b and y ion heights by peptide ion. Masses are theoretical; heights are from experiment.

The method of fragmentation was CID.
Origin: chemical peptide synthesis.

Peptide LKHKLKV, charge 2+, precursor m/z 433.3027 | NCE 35
#1 624.419|100 <y5>
#2 374.763|80 <b6(2+)>
#3 242.186|35 <b2>
#4 507.340|20 <b4>
#5 376.761|14 <y6(2+)>
#6 487.360|12 <y4>
#7 312.713|11 <y5(2+)>
#8 379.245|8 <b3>
#9 359.265|7 <y3>
#10 620.424|7 <b5>
#11 246.181|5 <y2>
#12 254.174|2 <b4(2+)>
#13 748.519|2 <b6>
#14 752.514|1 <y6>

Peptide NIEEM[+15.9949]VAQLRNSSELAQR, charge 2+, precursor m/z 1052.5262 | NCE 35
#1 1044.503|100 <b9>
#2 487.299|21 <y4>
#3 874.441|21 <y15(2+)>
#4 809.920|15 <y14(2+)>
#5 904.448|12 <y8>
#6 1617.754|12 <b14>
#7 686.868|6 <y12(2+)>
#8 736.402|6 <y13(2+)>
#9 790.405|6 <y7>
#10 865.923|6 <b15(2+)>
#11 931.419|6 <b8>
#12 995.505|6 <y17(2+)>
#13 1929.933|6 <b17>
#14 703.373|3 <y6>
#15 965.470|3 <b17(2+)>
#16 1801.875|3 <b16>

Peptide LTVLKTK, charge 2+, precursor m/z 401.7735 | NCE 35
#1 588.408|100 <y5>
#2 489.340|34 <y4>
#3 215.139|30 <b2>
#4 689.456|22 <y6>
#5 345.231|18 <y6(2+)>
#6 294.708|12 <y5(2+)>
#7 376.255|12 <y3>
#8 656.434|7 <b6>
#9 248.160|5 <y2>
#10 328.721|5 <b6(2+)>
#11 147.113|4 <y1>
#12 314.207|4 <b3>
#13 427.292|3 <b4>
#14 555.386|1 <b5>

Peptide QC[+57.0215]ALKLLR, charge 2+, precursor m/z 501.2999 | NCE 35
#1 713.503|100 <y6>
#2 401.287|86 <y3>
#3 529.382|76 <y4>
#4 437.271|45 <y7(2+)>
#5 714.397|42 <b6>
#6 288.203|41 <y2>
#7 175.119|39 <y1>
#8 642.466|38 <y5>
#9 473.218|32 <b4>
#10 289.096|26 <b2>
#11 827.481|26 <b7>
#12 357.702|17 <b6(2+)>
#13 360.134|14 <b3>
#14 873.534|9 <y7>
#15 321.737|7 <y5(2+)>
#16 601.313|5 <b5>
#17 414.244|4 <b7(2+)>
#18 301.160|3 <b5(2+)>
#19 265.195|2 <y4(2+)>

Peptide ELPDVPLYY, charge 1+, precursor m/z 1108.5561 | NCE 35
#1 555.281|100 <y4>
#2 927.482|62 <b8>
#3 866.429|59 <y7>
#4 554.282|12 <b5>
#5 345.145|8 <y2>
#6 764.419|6 <b7>
#7 654.350|4 <y5>
#8 651.335|1 <b6>

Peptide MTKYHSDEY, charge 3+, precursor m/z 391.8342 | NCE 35
#1 496.711|100 <b8(2+)>
#2 182.081|12 <y1>
#3 521.727|10 <y8(2+)>
#4 513.183|7 <y4>
#5 432.189|6 <b7(2+)>
#6 374.676|3 <b6(2+)>

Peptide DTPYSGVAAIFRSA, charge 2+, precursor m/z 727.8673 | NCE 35
#1 619.830|100 <y12(2+)>
#2 639.828|54 <b12(2+)>
#3 480.257|27 <y4>
#4 683.344|24 <b13(2+)>
#5 975.478|23 <b10>
#6 593.341|20 <y5>
#7 664.378|18 <y6>
#8 670.354|15 <y13(2+)>
#9 735.415|15 <y7>
#10 862.394|9 <b9>
#11 891.505|8 <y9>
#12 1122.547|8 <b11>
#13 314.135|7 <b3>
#14 791.357|7 <b8>
#15 333.188|6 <y3>
#16 621.251|6 <b6>
#17 978.537|6 <y10>
#18 720.320|5 <b7>
#19 1278.648|5 <b12>
#20 564.230|4 <b5>
#21 1238.653|4 <y12>
#22 477.198|3 <b4>
#23 834.483|3 <y8>
#24 489.772|2 <y10(2+)>
#25 571.304|1 <y11(2+)>

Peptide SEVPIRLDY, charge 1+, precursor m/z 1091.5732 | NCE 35
#1 910.499|100 <b8>
#2 875.499|76 <y7>
#3 682.388|9 <b6>
#4 776.430|7 <y6>
#5 795.472|4 <b7>
#6 566.293|2 <y4>

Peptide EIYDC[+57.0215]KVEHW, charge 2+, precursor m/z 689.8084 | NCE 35
#1 587.763|100 <b9(2+)>
#2 681.255|69 <b5>
#3 568.745|29 <y8(2+)>
#4 858.393|14 <y6>
#5 1174.520|13 <b9>
#6 625.287|12 <y9(2+)>
#7 570.267|10 <y4>
#8 1136.483|10 <y8>
#9 1037.461|8 <b8>
#10 342.156|7 <y2>
#11 973.420|7 <y7>
#12 429.700|6 <y6(2+)>
#13 205.097|4 <y1>
#14 487.213|4 <y7(2+)>
#15 521.224|4 <b4>
#16 908.418|4 <b7>
#17 471.199|3 <y3>
#18 698.362|3 <y5>
#19 809.350|3 <b6>
#20 243.134|2 <b2>
#21 406.197|1 <b3>

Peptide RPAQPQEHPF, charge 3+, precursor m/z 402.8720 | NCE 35
#1 377.680|100 <y6(2+)>
#2 453.257|53 <b4>
#3 325.198|48 <b3>
#4 754.352|32 <y6>
#5 254.161|27 <b2>
#6 227.132|26 <b4(2+)>
#7 477.227|24 <y8(2+)>
#8 529.241|24 <y4>
#9 521.265|18 <b9(2+)>
#10 339.688|13 <b6(2+)>
#11 200.603|10 <y3(2+)>
#12 166.086|5 <y1>
#13 472.738|5 <b8(2+)>
#14 265.124|3 <y4(2+)>
#15 275.658|3 <b5(2+)>
#16 441.709|3 <y7(2+)>
#17 263.139|2 <y2>
#18 329.153|2 <y5(2+)>
#19 550.310|2 <b5>